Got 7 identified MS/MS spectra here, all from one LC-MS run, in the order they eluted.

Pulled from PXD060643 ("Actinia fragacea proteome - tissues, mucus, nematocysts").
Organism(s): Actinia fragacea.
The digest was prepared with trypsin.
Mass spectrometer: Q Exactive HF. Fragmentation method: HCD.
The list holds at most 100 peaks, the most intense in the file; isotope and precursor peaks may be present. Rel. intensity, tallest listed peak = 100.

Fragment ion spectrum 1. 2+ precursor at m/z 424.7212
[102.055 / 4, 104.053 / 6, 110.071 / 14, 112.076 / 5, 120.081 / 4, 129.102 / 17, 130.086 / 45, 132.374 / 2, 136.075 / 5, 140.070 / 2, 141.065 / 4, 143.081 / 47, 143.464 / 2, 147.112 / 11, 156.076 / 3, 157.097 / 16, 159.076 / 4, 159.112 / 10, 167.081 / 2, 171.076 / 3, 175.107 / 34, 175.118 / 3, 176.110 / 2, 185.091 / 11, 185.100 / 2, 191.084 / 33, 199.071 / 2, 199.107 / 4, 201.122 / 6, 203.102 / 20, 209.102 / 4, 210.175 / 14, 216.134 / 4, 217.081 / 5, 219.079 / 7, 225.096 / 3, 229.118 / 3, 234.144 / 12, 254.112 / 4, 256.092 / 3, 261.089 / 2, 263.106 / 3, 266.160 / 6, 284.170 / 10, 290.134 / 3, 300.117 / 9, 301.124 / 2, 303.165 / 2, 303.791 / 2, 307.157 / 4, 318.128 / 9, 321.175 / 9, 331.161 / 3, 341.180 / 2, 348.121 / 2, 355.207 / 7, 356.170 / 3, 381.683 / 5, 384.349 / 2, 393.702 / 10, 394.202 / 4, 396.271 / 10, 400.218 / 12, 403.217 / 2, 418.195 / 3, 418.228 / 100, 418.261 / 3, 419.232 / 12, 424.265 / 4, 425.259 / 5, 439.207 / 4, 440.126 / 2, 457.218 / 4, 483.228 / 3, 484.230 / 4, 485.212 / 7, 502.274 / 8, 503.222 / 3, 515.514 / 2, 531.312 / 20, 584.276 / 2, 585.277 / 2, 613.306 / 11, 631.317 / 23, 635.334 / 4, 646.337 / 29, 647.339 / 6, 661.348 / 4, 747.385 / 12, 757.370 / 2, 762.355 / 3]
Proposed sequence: TTDIPSSK
P(correct): 0.99
Mods: none; Theoretical neutral mass: 847.4287 Da; Share of listed intensity explained: 51%; Measured neutral mass: 847.428 Da
Peaks accounted for: [(129.102, "y1-H2O"), (130.086, "y1-NH3"), (147.112, "y1"), (175.107, "a2"), (176.110, "a2 13C"), (185.091, "b2-H2O"), (199.071, "internal-TD-H2O"), (201.122, "internal-DI-CO"), (203.102, "b2"), (216.134, "y2-H2O"), (217.081, "internal-TD"), (229.118, "internal-DI"), (234.144, "y2"), (266.160, "y5 2+"), (290.134, "a3"), (300.117, "b3-H2O"), (303.165, "y3-H2O"), (318.128, "b3"), (321.175, "y3"), (400.218, "y4-H2O"), (418.228, "y4"), (419.232, "y4 13C"), (531.312, "y5"), (646.337, "y6"), (647.339, "y6 13C"), (747.385, "y7")]

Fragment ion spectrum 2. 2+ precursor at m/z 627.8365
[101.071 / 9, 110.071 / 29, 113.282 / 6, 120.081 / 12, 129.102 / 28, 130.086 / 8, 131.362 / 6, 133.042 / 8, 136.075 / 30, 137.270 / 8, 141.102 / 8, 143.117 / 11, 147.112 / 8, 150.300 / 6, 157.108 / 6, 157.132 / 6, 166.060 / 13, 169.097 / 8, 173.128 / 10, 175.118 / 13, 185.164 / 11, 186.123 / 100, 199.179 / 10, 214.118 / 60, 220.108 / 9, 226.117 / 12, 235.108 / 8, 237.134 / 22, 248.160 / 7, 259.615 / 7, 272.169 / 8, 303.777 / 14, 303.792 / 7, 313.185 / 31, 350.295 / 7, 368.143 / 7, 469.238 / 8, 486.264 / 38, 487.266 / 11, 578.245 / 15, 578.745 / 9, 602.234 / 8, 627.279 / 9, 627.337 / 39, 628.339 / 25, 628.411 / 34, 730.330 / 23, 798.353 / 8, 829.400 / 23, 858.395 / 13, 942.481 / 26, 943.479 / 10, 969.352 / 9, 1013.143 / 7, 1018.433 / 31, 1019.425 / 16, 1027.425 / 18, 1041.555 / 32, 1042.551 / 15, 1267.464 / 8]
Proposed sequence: NVVIVDEPQNK
P(correct): 0.99
Mods: none; Theoretical neutral mass: 1253.6616 Da; Share of listed intensity explained: 45%; Measured neutral mass: 1253.658 Da
Peaks accounted for: [(101.071, "immonium Q"), (129.102, "y1-H2O"), (130.086, "y1-NH3"), (147.112, "y1"), (186.123, "a2"), (214.118, "b2"), (226.117, "internal-PQ"), (313.185, "b3"), (469.238, "y4-NH3"), (486.264, "y4"), (487.266, "y4 13C"), (730.330, "y6"), (829.400, "y7"), (942.481, "y8"), (943.479, "y8 13C"), (1041.555, "y9"), (1042.551, "y9 13C")]

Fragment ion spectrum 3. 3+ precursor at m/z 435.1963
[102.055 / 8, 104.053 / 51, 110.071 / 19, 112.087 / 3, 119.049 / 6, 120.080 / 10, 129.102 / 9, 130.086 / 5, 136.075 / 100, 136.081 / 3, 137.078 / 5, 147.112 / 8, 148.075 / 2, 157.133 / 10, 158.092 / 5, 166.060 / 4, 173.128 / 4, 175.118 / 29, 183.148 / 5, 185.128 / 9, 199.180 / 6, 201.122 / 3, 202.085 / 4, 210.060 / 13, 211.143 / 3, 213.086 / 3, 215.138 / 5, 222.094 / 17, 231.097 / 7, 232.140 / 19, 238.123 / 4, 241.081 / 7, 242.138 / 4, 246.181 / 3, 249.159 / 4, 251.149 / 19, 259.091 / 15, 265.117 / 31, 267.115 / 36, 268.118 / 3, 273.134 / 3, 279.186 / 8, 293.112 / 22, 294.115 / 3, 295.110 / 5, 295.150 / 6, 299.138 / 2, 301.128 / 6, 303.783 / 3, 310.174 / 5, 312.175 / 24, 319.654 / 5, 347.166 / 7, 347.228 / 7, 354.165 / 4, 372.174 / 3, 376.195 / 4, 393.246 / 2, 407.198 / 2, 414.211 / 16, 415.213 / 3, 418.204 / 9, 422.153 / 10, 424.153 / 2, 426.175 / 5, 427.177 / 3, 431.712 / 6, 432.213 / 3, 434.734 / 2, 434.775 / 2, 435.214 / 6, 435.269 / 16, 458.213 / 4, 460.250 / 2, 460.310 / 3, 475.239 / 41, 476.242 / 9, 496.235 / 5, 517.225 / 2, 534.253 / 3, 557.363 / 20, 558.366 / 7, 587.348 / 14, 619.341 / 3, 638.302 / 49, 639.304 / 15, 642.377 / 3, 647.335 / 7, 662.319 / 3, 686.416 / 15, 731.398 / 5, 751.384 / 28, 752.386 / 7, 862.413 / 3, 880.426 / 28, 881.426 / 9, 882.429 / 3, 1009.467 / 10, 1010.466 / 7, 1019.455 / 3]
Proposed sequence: MYEELYYHR
P(correct): 0.99
Mods: none; Theoretical neutral mass: 1302.5703 Da; Share of listed intensity explained: 64%; Measured neutral mass: 1302.567 Da
Peaks accounted for: [(102.055, "immonium E"), (104.053, "immonium M"), (110.071, "immonium H"), (112.087, "immonium R-NH3"), (136.075, "immonium Y"), (137.078, "immonium Y 13C"), (158.092, "y1-NH3"), (175.118, "y1"), (231.097, "internal-EE-CO"), (238.123, "y3 2+"), (241.081, "internal-EE-H2O"), (259.091, "internal-EE"), (265.117, "internal-YE-CO"), (267.115, "a2"), (268.118, "a2 13C"), (273.134, "internal-YH-CO"), (293.112, "internal-YE"), (294.115, "internal-YE 13C"), (295.110, "b2"), (295.150, "y2-NH3"), (301.128, "internal-YH"), (312.175, "y2"), (319.654, "y4 2+"), (354.165, "internal-EEL-H2O"), (372.174, "internal-EEL"), (376.195, "y5 2+"), (422.153, "internal-YEE"), (424.153, "b3"), (431.712, "y6-H2O 2+"), (432.213, "y6-H2O 2+ 13C"), (458.213, "y3-NH3"), (475.239, "y3"), (476.242, "y3 13C"), (496.235, "y7-H2O 2+"), (638.302, "y4"), (639.304, "y4 13C"), (751.384, "y5"), (752.386, "y5 13C"), (862.413, "y6-H2O"), (880.426, "y6"), (881.426, "y6 13C"), (882.429, "y6 13C2"), (1009.467, "y7"), (1010.466, "y7 13C")]

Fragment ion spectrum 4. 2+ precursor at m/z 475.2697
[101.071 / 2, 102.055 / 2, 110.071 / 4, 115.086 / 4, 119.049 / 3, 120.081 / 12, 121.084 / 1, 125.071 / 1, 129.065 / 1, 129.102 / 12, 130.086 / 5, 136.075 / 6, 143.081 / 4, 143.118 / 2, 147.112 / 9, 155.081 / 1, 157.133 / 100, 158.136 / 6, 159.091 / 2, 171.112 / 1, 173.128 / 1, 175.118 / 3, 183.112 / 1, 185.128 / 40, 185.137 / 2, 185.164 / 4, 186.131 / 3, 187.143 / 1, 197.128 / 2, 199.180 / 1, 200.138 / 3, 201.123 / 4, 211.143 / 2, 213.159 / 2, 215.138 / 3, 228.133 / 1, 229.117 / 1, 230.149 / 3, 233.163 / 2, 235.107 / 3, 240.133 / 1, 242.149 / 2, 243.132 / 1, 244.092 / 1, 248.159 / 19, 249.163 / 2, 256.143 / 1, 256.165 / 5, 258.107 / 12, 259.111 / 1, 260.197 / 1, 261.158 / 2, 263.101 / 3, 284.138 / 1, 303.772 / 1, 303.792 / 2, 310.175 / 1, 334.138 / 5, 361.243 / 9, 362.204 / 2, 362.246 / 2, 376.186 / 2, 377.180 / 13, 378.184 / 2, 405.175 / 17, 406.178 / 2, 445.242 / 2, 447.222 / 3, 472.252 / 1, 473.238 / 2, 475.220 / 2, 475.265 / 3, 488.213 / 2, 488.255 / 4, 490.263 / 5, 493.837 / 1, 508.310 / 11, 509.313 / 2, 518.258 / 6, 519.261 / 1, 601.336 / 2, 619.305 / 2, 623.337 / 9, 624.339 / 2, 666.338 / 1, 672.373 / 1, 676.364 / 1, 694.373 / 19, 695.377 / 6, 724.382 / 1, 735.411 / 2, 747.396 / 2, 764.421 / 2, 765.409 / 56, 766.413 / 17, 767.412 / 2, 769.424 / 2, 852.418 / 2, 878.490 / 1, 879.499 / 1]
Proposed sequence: ALAADFITK
P(correct): 0.99
Mods: none; Theoretical neutral mass: 948.5280 Da; Share of listed intensity explained: 78%; Measured neutral mass: 948.525 Da
Peaks accounted for: [(115.086, "internal-AA-CO"), (120.081, "immonium F"), (121.084, "immonium F 13C"), (129.102, "y1-H2O"), (130.086, "y1-NH3"), (143.081, "internal-AA"), (147.112, "y1"), (157.133, "a2"), (158.136, "a2 13C"), (185.128, "b2"), (186.131, "b2 13C"), (187.143, "internal-IT-CO"), (197.128, "internal-IT-H2O"), (215.138, "internal-IT"), (230.149, "y2-H2O"), (233.163, "internal-FI-CO"), (235.107, "internal-DF-CO"), (248.159, "y2"), (249.163, "y2 13C"), (256.165, "b3"), (258.107, "internal-AAD"), (259.111, "internal-AAD 13C"), (261.158, "internal-FI"), (263.101, "internal-DF"), (334.138, "internal-ADF"), (361.243, "y3"), (362.204, "internal-FIT"), (362.246, "y3 13C"), (376.186, "internal-DFI"), (405.175, "internal-AADF"), (406.178, "internal-AADF 13C"), (447.222, "internal-ADFI"), (508.310, "y4"), (509.313, "y4 13C"), (623.337, "y5"), (624.339, "y5 13C"), (676.364, "y6-H2O"), (694.373, "y6"), (695.377, "y6 13C"), (747.396, "y7-H2O"), (765.409, "y7"), (766.413, "y7 13C"), (767.412, "y7 13C2"), (878.490, "y8"), (879.499, "y8 13C")]
Probably mixed in: LVLGADSPAIAQNR (3+, m/z 475.60): y1 175.118, b2 213.159, y4 488.255, y5 601.336, y6 672.373, y7 769.424

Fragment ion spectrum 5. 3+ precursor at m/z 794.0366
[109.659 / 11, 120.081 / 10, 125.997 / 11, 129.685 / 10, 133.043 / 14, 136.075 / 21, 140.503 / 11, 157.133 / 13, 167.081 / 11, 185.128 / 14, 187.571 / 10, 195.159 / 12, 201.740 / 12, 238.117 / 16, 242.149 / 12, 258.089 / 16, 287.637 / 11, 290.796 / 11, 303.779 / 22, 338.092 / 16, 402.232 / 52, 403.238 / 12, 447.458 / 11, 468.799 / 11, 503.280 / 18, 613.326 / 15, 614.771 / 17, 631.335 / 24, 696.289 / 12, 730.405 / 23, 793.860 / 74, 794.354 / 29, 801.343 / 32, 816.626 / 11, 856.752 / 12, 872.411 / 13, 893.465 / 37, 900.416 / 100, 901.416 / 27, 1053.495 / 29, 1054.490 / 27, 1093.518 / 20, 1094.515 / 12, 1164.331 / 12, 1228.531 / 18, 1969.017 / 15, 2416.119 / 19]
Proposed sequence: SGLYNHEVPC(+57.02)AVC(+57.02)YVQTPSAK
P(correct): 0.90
Mods: carbamidomethylation on C10 and carbamidomethylation on C13; Theoretical neutral mass: 2379.0988 Da; Share of listed intensity explained: 51%; Measured neutral mass: 2379.088 Da
Peaks accounted for: [(133.043, "immonium C(cam)"), (136.075, "immonium Y"), (258.089, "internal-PC(+57.02)"), (402.232, "y4"), (403.238, "y4 13C"), (503.280, "y5"), (613.326, "y6-H2O"), (614.771, "b11 2+"), (631.335, "y6"), (730.405, "y7"), (801.343, "b7"), (893.465, "y8"), (900.416, "b8"), (901.416, "b8 13C"), (1053.495, "y9"), (1054.490, "y9 13C"), (1228.531, "b11")]

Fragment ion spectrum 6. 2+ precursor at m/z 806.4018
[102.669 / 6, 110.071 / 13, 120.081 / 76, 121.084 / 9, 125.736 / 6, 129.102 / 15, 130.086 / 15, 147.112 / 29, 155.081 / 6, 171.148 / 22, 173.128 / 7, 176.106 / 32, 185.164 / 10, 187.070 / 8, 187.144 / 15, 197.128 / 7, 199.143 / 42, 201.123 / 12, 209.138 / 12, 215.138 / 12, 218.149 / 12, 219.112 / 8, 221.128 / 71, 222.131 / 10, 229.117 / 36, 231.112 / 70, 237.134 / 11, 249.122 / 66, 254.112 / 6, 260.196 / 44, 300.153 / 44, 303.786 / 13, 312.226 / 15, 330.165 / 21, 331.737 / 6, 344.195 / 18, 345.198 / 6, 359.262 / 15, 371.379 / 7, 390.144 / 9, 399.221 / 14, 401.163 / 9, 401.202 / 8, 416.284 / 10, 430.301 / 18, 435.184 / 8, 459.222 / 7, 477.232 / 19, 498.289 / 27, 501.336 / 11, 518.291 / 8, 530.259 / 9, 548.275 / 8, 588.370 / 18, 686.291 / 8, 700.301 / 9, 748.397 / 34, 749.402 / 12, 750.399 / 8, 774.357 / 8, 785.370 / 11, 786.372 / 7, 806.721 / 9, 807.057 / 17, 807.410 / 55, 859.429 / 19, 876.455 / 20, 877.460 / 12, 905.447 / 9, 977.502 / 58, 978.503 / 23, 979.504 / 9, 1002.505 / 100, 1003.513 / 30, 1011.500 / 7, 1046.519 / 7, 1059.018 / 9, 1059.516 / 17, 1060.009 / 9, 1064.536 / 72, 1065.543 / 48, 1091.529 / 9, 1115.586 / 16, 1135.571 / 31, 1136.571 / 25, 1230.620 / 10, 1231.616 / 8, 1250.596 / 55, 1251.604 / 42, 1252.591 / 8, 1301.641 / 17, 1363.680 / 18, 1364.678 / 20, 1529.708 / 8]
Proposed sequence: FTLDASTQC(+57.02)SAAVLK
P(correct): 0.99
Mods: carbamidomethylation on C9; Theoretical neutral mass: 1610.7974 Da; Share of listed intensity explained: 63%; Measured neutral mass: 1610.789 Da
Peaks accounted for: [(120.081, "immonium F"), (121.084, "immonium F 13C"), (129.102, "y1-H2O"), (130.086, "y1-NH3"), (147.112, "y1"), (187.070, "internal-DA"), (187.144, "internal-TL-CO"), (197.128, "internal-TL-H2O"), (201.123, "internal-LD-CO"), (215.138, "internal-TL"), (221.128, "a2"), (222.131, "a2 13C"), (229.117, "internal-LD"), (231.112, "b2-H2O"), (249.122, "b2"), (260.196, "y2"), (300.153, "internal-LDA"), (330.165, "internal-TLD"), (344.195, "b3-H2O"), (345.198, "b3-H2O 13C"), (359.262, "y3"), (390.144, "internal-TQC(+57.02)"), (401.202, "internal-TLDA"), (430.301, "y4"), (459.222, "b4-H2O"), (477.232, "b4"), (501.336, "y5"), (530.259, "b5-H2O"), (588.370, "y6"), (748.397, "y7"), (749.402, "y7 13C"), (750.399, "y7 13C2"), (859.429, "y8-NH3"), (876.455, "y8"), (877.460, "y8 13C"), (977.502, "y9"), (978.503, "y9 13C"), (979.504, "y9 13C2"), (1046.519, "y10-H2O"), (1064.536, "y10"), (1065.543, "y10 13C"), (1135.571, "y11"), (1136.571, "y11 13C"), (1250.596, "y12"), (1251.604, "y12 13C"), (1363.680, "y13"), (1364.678, "y13 13C")]

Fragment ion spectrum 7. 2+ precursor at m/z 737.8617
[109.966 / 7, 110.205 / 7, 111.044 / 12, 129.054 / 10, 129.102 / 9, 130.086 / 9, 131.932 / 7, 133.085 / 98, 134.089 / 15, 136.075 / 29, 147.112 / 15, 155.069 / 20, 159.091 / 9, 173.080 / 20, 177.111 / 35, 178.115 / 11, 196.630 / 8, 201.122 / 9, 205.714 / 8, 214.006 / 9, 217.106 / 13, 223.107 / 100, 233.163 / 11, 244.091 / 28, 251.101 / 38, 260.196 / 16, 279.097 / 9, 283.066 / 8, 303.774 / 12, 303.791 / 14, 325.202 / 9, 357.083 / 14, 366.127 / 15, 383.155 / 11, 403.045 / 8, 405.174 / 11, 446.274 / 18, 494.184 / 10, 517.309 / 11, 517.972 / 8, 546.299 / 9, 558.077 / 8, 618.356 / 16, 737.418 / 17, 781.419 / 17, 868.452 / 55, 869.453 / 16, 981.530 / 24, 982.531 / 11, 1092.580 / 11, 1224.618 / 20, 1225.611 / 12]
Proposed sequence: SYDQLSYTAWLK
P(correct): 0.99
Mods: none; Theoretical neutral mass: 1473.7140 Da; Share of listed intensity explained: 54%; Measured neutral mass: 1473.709 Da
Peaks accounted for: [(129.102, "y1-H2O"), (130.086, "y1-NH3"), (136.075, "immonium Y"), (147.112, "y1"), (159.091, "immonium W"), (201.122, "internal-LS"), (223.107, "a2"), (244.091, "internal-DQ"), (251.101, "b2"), (260.196, "y2"), (279.097, "internal-YD"), (366.127, "b3"), (446.274, "y3"), (494.184, "b4"), (517.309, "y4"), (546.299, "y9-H2O 2+"), (618.356, "y5"), (781.419, "y6"), (868.452, "y7"), (869.453, "y7 13C"), (981.530, "y8"), (982.531, "y8 13C"), (1224.618, "y10"), (1225.611, "y10 13C")]